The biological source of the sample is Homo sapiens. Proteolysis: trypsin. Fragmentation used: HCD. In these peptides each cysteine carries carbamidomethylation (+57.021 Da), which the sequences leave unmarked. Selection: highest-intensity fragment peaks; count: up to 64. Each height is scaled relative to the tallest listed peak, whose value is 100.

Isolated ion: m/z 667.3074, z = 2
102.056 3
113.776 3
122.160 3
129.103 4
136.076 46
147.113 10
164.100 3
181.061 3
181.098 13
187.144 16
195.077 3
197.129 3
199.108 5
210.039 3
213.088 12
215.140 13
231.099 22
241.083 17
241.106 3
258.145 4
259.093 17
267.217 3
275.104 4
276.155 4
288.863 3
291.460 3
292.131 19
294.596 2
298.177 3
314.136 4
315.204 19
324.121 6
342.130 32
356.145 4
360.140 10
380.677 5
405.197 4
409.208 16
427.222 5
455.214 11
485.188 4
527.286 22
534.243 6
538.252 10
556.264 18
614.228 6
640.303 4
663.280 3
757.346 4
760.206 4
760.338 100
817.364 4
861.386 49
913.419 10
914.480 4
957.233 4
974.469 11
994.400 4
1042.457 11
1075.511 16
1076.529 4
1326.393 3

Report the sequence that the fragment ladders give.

Precursor: m/z 667.3074; charge: 2+; neutral mass: 1332.600 Da.

Reading from the C-terminal end, the y series starts at water plus a proton (19.018):
y1 147.113: +128.095 = K
y2 276.155: +129.042 = E
y3 405.197: +129.042 = E
y4 534.243: +129.046 = E
y5 663.280: +129.037 = E
y6 760.338: +97.058 = P
y7 861.386: +101.048 = T
y8 974.469: +113.083 = L/I
y9 1075.511: +101.042 = T
From: last y ion; to: whole peptide (MH+); difference: 258.10 = possibly E + E

The b ions, taken from the N-terminus, build up from a proton (1.007):
b2 259.093: +258.086 = possibly E + E
b3 360.140: +101.047 = T

Sequence with mass gaps: (258.086 Da)TLTPEEEEK. I and L are not distinguished.

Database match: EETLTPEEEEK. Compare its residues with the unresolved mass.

Gap 258.086 -> EE (258.085)
Calculated mass 1332.593 Da; observed 1332.600 Da.

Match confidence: 0.99
Ion assignments:
760.34 → y6
861.39 → y7
342.13 → b3-H2O
231.10 → a2
556.26 → b5-H2O
259.09 → b2
241.08 → b2-H2O
1075.51 → y9
187.14 → int TL-CO
215.14 → int TL
181.10 → int TP-H2O
974.47 → y8
455.21 → b4-H2O
147.11 → y1
360.14 → b3
614.23 → int PEEEE
534.24 → y4
199.11 → int TP
380.68 → y6(2+)
356.15 → int PEE
129.10 → y1-H2O
276.16 → y2
485.19 → int PEEE
405.20 → y3
258.15 → y2-H2O
102.06 → a1
663.28 → y5
197.13 → int TL-H2O